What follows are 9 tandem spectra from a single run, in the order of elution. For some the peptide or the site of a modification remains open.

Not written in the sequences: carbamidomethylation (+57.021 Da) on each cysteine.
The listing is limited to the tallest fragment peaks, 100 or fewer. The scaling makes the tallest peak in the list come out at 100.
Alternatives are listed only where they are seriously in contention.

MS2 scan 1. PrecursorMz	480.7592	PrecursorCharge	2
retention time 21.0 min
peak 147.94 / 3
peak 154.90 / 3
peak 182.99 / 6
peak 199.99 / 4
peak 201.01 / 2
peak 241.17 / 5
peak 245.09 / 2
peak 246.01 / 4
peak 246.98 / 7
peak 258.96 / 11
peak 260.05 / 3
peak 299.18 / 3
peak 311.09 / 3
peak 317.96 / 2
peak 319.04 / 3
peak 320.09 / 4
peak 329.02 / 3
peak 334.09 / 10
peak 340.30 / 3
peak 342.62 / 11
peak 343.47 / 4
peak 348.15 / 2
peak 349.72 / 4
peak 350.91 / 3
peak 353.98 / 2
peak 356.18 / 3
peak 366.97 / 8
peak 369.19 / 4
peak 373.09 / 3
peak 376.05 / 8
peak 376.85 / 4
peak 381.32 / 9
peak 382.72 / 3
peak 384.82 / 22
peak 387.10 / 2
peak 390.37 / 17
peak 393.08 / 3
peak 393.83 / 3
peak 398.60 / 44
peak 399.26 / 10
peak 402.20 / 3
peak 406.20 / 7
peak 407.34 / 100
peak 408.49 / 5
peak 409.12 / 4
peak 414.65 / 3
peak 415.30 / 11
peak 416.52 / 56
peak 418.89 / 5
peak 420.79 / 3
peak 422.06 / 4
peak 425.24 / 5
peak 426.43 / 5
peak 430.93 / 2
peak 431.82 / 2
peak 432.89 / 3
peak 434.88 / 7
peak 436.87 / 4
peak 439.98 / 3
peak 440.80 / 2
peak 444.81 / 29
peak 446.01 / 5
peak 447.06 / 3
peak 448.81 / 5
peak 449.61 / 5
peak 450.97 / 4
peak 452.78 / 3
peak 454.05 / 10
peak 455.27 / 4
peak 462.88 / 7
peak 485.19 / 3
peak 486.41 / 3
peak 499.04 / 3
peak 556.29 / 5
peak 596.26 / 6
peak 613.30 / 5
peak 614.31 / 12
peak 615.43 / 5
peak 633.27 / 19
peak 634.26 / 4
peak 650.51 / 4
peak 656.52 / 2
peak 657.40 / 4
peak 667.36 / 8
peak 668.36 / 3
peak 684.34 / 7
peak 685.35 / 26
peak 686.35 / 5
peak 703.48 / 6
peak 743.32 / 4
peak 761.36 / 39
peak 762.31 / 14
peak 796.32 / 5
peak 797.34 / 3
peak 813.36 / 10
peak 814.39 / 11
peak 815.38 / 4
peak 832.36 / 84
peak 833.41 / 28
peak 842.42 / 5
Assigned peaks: y1 +E 147.94, y3 +AE 348.15, y5 +RE 633.27, y6 +K 761.36, y6++ 381.32, y7 +A 832.36, y7++ 416.52, b5 613.30, b6 +A 684.34, b7 +E 813.36, b7++ 407.34, y2-H2O 258.96, y6-H2O 743.32, y7-H2O 814.39, b2-NH3 182.99, b3-NH3 311.09, b6-NH3 667.36, y5 isotope 634.26, b6-NH3 isotope 668.36, y6 isotope 762.31, y7 isotope 833.41
First choice: KAKREAEE
Estimated confidence: 0.95
Lower-ranked matches: none in contention
Cleavages seen: 6 of 7 | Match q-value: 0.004 | Protein: Eukaryotic translation initiation factor 4 gamma (tif471, Q10475)

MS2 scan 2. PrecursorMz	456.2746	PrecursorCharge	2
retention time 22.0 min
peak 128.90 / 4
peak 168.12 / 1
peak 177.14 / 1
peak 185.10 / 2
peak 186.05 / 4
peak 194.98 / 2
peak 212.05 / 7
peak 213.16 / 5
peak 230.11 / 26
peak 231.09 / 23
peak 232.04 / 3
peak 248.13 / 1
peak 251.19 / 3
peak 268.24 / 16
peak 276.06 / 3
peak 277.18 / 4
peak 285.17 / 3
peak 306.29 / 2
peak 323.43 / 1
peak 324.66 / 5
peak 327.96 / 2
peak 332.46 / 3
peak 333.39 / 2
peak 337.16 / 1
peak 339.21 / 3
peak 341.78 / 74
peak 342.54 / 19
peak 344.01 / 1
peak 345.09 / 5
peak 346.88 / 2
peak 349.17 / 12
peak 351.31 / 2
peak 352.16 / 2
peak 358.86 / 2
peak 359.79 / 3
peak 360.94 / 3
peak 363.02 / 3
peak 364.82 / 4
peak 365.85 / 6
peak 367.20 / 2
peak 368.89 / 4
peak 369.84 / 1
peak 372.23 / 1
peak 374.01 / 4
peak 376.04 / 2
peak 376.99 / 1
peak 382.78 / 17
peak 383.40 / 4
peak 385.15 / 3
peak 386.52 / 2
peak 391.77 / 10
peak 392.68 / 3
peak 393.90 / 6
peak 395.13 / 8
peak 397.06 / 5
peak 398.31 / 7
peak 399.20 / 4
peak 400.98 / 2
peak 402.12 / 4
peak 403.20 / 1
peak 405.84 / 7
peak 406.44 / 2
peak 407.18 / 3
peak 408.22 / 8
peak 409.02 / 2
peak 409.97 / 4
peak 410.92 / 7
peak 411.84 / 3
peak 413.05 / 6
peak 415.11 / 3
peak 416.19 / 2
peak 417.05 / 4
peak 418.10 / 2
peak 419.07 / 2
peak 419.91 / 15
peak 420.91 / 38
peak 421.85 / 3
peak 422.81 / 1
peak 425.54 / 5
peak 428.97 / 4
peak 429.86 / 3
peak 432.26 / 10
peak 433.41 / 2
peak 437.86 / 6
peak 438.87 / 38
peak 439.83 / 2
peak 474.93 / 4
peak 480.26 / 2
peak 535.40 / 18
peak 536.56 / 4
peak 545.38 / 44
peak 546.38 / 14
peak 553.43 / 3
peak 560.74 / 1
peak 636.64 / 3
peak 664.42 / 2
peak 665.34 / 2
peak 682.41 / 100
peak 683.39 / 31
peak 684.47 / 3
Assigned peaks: y2 +KE 276.06, y3 +R 432.26, y4 +L 545.38, y5 +H 682.41, y5++ 341.78, b2 +TK 230.11, b3 +H 367.20, b4 +L 480.26, b6++ +RK 382.78, y5-H2O 664.42, b2-H2O 212.05, b3-H2O 349.17, a3 339.21, y3 isotope 433.41, y4 isotope 546.38, y5 isotope 683.39
First choice: TKHLRKE
Estimated confidence: 0.95
Lower-ranked matches: none in contention
Cleavages seen: 5 of 6 | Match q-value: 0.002 | Protein: Oxysterol-binding protein homolog C2F12.05c (SPBC2F12.05c, O14340)

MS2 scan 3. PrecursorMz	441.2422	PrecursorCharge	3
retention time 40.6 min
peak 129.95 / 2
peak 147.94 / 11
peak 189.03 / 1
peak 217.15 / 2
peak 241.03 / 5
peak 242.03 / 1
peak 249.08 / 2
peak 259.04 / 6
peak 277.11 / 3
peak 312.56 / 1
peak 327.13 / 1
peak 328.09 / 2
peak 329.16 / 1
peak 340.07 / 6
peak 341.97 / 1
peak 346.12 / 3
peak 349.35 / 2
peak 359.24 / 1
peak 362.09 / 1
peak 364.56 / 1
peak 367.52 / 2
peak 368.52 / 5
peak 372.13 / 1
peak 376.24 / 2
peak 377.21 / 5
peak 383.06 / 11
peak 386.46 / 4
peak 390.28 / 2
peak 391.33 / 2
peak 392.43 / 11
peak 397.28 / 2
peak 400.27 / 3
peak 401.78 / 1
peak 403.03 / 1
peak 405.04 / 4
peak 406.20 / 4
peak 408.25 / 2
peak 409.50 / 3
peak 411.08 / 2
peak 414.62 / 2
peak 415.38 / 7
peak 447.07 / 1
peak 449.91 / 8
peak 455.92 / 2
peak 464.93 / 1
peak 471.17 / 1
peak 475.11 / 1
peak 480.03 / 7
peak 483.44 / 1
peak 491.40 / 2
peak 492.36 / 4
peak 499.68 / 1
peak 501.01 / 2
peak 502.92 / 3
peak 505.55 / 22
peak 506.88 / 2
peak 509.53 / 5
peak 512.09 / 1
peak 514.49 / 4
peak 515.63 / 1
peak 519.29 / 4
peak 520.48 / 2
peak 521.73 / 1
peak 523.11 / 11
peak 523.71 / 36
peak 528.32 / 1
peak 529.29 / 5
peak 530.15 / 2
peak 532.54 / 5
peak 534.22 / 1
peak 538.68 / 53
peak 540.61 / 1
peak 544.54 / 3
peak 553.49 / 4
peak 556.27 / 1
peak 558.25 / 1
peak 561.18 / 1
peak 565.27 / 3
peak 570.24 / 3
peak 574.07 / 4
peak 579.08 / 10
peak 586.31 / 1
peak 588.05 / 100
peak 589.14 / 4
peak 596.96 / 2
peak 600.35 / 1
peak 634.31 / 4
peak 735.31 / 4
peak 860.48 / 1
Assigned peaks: y1 +E 147.94, y2 +E 277.11, y4 +VF 523.11, b7++ 400.27, b8++ +V 449.91, b9++ +F 523.71, b10++ +E 588.05, b10+++ 392.43, y2-H2O 259.04, b10-H2O++ 579.08
First choice: SEKRVKAVFEE
Estimated confidence: 0.95
Lower-ranked matches: none in contention
Cleavages seen: 4 of 10 | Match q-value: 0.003 | Protein: Farnesyl pyrophosphate synthase (fps1, O14230)

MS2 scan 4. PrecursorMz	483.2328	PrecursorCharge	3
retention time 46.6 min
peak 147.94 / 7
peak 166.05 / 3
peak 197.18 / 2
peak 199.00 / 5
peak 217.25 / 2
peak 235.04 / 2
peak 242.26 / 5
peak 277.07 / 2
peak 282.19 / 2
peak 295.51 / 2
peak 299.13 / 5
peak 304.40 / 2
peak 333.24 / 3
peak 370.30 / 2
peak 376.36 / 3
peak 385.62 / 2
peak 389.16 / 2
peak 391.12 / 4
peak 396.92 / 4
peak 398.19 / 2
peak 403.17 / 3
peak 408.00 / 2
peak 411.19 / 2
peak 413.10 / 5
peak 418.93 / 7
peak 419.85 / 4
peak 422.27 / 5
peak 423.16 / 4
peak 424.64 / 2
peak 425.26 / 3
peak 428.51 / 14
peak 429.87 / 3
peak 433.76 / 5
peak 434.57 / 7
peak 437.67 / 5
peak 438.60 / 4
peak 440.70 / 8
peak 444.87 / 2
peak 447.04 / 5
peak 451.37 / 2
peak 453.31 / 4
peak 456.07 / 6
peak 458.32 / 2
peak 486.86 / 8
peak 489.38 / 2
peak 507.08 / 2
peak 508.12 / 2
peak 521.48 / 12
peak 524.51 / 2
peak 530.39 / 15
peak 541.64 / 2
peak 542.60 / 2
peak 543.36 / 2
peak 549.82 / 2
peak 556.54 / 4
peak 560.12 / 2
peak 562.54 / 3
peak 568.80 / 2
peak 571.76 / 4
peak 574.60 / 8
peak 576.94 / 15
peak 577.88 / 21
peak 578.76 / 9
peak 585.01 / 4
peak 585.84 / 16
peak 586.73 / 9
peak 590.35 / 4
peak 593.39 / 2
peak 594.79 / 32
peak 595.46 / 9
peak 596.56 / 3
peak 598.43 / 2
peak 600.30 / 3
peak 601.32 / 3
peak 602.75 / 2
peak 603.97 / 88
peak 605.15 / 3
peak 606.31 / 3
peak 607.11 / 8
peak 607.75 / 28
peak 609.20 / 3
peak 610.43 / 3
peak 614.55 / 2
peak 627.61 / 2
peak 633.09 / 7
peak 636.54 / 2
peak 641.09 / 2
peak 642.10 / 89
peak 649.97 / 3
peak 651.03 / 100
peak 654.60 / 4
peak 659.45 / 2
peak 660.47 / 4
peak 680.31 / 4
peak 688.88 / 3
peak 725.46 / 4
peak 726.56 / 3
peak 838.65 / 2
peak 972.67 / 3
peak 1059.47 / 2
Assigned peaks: y1 +E 147.94, y11++ 603.97, y12++ +L 660.47, y13++ +G 688.88, b3 +AGL 242.26, b8++ 428.51, b10++ +GE 521.48, b12++ +DG 607.75, b13++ +S 651.03, y11-H2O++ 594.79, b5-H2O 422.27, b13-H2O++ 642.10
First choice: AGLPTKMRGEDGSE
Estimated confidence: 0.99
Lower-ranked matches: none in contention
Cleavages seen: 7 of 13 | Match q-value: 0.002 | Protein: Probable cysteine--tRNA ligase (SPAC29E6.06c, Q09860)

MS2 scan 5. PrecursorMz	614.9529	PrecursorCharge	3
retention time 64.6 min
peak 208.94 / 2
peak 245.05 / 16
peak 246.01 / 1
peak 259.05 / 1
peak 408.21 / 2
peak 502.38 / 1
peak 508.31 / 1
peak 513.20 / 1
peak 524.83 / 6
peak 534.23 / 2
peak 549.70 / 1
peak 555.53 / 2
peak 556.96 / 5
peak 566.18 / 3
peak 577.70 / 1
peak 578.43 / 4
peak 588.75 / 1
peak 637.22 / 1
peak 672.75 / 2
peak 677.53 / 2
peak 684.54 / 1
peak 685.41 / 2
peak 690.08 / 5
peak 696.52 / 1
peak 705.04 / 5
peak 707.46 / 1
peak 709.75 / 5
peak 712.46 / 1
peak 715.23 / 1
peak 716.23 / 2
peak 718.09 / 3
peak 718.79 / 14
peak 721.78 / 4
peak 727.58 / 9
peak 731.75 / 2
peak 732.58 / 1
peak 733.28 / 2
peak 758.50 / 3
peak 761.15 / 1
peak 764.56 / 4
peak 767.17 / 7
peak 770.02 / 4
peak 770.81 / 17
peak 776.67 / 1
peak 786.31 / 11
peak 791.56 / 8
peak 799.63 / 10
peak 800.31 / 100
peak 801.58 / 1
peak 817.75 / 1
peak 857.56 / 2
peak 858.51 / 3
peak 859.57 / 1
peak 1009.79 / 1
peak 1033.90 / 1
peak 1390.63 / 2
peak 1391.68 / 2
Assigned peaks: y2 +PE 245.05, y3 +Y 408.21, b11++ 718.79, b12++ +Y 800.31, b13+++ +P 566.18
First choice: HAWLKSDRDYYYPE
Estimated confidence: 0.90
Lower-ranked matches: none in contention
Cleavages seen: 3 of 13 | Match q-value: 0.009 | Protein: Probable eukaryotic translation initiation factor 2 subunit beta (tif212, P56329)

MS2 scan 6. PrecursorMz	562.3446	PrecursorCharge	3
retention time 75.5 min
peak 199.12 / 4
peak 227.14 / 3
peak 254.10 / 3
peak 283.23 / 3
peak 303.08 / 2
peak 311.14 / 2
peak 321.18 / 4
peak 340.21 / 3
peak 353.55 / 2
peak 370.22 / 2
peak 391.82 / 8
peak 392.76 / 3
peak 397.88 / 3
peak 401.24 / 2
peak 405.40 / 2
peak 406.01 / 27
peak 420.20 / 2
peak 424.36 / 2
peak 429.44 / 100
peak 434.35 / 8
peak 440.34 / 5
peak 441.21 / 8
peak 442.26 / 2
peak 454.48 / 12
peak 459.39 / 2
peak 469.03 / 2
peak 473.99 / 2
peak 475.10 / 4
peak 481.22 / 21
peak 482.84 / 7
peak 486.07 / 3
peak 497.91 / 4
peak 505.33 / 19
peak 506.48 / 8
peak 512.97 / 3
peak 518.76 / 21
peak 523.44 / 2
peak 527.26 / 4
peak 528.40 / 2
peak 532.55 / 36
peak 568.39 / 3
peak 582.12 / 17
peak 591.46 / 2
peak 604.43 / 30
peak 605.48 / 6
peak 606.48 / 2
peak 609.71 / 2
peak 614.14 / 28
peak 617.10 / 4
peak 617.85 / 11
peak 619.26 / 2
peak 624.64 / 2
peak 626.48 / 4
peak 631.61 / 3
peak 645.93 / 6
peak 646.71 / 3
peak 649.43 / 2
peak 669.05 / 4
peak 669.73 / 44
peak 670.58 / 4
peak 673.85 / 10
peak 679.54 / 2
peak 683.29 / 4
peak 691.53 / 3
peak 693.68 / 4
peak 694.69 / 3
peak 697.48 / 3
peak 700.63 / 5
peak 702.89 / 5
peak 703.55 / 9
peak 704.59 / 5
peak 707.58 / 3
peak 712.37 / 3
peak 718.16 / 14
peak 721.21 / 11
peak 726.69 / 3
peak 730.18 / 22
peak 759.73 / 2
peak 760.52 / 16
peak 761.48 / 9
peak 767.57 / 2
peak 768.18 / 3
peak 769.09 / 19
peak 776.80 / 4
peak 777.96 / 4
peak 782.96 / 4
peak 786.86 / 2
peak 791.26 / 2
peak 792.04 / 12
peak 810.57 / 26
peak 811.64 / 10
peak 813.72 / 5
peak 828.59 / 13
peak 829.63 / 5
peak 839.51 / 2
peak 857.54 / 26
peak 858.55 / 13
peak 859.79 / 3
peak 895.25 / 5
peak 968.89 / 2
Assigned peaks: none made
First choice: no reliable match

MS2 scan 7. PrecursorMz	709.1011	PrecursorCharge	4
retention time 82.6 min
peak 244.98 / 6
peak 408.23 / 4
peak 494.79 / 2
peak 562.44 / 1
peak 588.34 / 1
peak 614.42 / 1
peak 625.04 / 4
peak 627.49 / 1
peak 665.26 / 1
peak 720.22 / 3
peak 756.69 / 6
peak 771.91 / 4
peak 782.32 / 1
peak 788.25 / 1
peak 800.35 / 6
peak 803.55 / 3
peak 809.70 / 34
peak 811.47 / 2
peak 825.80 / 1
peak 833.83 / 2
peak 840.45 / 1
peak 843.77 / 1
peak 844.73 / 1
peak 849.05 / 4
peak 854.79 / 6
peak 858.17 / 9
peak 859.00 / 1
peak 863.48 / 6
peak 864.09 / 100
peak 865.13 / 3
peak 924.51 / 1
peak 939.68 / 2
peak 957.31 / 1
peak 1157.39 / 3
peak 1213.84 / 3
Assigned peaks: y2 +PE 244.98, y3 +Y 408.23, b19++ 1157.39, b19+++ 771.91, b20+++ +I 809.70, b21+++ +Y 864.09, b21-H2O+++ or b21-NH3+++ 858.17
First choice: LDKLNKLYPKYNFQSCQDGIYPE
Estimated confidence: 0.90
Lower-ranked matches: none in contention
Cleavages seen: 3 of 22 | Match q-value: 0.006 | Protein: Probable phosphatase SPAC5H10.03 (SPAC5H10.03, Q09676)

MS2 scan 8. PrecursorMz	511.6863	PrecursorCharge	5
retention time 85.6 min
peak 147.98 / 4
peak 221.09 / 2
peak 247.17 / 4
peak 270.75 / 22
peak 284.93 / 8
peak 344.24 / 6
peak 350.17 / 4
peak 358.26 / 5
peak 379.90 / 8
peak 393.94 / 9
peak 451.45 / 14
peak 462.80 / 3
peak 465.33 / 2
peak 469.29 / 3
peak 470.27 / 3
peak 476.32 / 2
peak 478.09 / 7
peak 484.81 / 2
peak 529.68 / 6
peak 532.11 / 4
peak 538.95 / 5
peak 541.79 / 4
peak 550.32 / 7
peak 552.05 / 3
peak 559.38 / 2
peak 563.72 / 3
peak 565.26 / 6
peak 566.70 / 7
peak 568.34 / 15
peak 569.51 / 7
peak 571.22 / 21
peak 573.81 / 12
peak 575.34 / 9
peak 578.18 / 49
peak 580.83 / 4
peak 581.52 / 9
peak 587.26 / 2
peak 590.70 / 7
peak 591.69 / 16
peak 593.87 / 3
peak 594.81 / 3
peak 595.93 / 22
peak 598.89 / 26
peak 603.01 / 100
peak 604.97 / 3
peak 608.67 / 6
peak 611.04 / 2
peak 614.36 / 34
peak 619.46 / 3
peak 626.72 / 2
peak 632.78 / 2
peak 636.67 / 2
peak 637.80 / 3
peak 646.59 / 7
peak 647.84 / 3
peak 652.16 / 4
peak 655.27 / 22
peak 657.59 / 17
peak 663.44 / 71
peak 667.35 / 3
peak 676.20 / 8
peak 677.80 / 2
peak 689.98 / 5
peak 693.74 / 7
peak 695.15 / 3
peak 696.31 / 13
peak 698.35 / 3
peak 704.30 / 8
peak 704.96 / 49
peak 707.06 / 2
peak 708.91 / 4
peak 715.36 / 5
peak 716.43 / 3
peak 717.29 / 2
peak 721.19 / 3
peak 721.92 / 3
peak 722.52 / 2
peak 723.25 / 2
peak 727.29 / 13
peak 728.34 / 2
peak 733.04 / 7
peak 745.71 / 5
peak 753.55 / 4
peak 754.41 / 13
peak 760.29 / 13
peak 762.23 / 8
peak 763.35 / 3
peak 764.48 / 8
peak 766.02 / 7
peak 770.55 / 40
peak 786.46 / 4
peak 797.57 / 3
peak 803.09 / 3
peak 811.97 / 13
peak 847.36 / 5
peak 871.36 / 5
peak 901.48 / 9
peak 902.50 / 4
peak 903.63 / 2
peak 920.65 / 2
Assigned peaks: y2 +VE 247.17, y17+++ 614.36, y18+++ +F 663.44, y19+++ +V 696.31, b4 469.29, b5 +V 568.34, b6 +F 715.36, b7 +A 786.46, b7++ 393.94, b21+++ 770.55, b14-H2O++ 754.41, a3 344.24, b8++ or y8++ 451.45, y8 or b8 901.48, b5 isotope 569.51
First choice: FHSPVFADVGIKNLKKGDIIQVE
Estimated confidence: 0.95
Lower-ranked matches: none in contention
Cleavages seen: 5 of 22 | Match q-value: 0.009 | Protein: Probable glutamate--tRNA ligase, cytoplasmic (gus1, O13775)

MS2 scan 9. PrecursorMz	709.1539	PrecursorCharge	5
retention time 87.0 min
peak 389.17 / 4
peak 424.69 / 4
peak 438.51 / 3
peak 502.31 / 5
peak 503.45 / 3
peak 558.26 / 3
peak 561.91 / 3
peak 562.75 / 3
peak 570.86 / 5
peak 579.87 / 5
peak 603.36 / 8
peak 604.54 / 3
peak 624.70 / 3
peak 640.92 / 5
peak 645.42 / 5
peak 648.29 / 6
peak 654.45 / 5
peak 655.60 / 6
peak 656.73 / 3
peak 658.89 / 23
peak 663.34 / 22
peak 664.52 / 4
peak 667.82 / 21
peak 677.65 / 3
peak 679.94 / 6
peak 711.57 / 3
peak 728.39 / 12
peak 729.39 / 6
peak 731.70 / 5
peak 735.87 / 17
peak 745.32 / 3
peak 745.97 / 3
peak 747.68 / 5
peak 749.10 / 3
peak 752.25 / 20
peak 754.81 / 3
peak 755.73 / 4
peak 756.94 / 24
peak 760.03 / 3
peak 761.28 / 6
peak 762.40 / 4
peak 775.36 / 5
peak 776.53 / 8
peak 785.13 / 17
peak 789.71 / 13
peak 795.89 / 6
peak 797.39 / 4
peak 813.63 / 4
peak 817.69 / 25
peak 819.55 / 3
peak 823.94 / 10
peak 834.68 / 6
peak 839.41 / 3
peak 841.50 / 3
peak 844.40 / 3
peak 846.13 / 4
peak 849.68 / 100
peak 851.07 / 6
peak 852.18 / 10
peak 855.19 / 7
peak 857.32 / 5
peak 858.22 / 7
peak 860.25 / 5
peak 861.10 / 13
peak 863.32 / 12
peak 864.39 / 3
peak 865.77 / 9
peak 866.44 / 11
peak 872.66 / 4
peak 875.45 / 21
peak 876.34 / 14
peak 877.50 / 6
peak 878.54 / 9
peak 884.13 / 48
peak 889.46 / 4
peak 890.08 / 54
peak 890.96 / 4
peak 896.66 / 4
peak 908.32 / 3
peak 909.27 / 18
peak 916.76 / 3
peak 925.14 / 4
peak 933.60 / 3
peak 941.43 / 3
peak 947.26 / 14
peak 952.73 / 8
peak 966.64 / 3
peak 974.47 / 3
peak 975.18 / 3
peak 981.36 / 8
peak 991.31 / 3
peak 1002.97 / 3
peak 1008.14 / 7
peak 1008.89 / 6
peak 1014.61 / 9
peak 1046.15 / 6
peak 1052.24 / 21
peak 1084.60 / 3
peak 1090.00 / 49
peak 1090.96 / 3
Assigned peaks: y3 +LKE 389.17, y4 +I 502.31, y5 +T 603.36, y23+++ 823.94, y25+++ +PT 890.08, b6 558.26, b8 +IG 728.39, b9 +F 875.45, b14++ 658.89, b32+++ 1090.00, y9 or b19-H2O++ 947.26, y5 isotope 604.54, b8 isotope 729.39
First choice: DGLKSGIGFPTGVSLNHCAAHYTPNAGDTTILKE
Estimated confidence: 0.98
Lower-ranked matches: none in contention
Cleavages seen: 9 of 33 | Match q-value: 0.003 | Protein: Methionine aminopeptidase 2 (fma2, O60085)

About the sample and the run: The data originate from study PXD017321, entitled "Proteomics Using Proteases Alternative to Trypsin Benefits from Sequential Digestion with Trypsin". The sample was sourced from Schizosaccharomyces pombe OY26. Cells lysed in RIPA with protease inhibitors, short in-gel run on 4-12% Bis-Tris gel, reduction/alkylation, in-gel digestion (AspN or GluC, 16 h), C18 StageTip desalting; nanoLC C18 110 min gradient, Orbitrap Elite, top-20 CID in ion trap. Conditions of this sample: strain: oy26; material: whole cell lysate; extract: in-gel digest with GluC. The protease used was Glu-C. Instrument used: LTQ Orbitrap Elite. Fragmentation used: CID. Low-resolution MS/MS; allow 0.5 m/z on fragment masses.